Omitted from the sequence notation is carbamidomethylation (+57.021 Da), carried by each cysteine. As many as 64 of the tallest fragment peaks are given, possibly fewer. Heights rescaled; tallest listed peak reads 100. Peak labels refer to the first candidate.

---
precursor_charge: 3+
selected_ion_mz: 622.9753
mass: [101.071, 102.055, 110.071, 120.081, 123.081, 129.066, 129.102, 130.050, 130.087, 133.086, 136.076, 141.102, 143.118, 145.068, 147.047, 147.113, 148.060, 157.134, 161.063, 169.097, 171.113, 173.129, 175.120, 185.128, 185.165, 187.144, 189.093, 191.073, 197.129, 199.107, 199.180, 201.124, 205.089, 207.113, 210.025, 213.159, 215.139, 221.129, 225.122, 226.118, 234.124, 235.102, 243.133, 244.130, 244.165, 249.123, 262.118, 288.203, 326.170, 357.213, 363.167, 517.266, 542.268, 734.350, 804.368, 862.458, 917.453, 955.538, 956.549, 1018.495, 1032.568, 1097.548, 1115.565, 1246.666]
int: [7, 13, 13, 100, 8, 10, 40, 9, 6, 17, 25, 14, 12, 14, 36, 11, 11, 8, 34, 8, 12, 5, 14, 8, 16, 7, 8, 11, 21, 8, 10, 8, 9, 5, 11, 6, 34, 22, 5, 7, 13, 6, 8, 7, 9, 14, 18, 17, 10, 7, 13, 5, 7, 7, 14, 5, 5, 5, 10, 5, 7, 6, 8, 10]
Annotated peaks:
* 101.07 = immonium Q
* 102.06 = a1+
* 120.08 = immonium F
* 130.05 = y1-H2O+
* 148.06 = y1+
* 215.14 = a2+
* 225.12 = b2-H2O+
* 243.13 = b2+
* 326.17 = b3-H2O+
* 357.21 = int IDK
* 363.17 = int TFN
* 542.27 = y14+++
* 734.35 = b6-H2O+
* 804.37 = y7+
* 917.45 = y8+
* 1018.50 = y9+
* 1097.55 = y10-H2O+
* 1115.57 = y10+
First choice: EITFNFPTIDKLDGQE
Match probability: 90%
Modified residues: none
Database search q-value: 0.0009
From protein: Ribulose bisphosphate carboxylase large chain (rbcL, O03042)
Organism: Arabidopsis thaliana
Stretches of unproven order: E1-I2, T3-F6, D10-Q15

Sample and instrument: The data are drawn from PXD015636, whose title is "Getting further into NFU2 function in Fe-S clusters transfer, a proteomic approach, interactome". Organism: Arabidopsis thaliana. Experimental condition: material: aerial tissues of seedlings; time: 2 weeks old; extract: anti-GFP co-immunoprecipitation after formaldehyde crosslinking. Proteins were proteolysed with trypsin. The spectra were recorded on Q Exactive. Processing: isotope clusters collapsed and converted to charge 1; other peaks left as measured.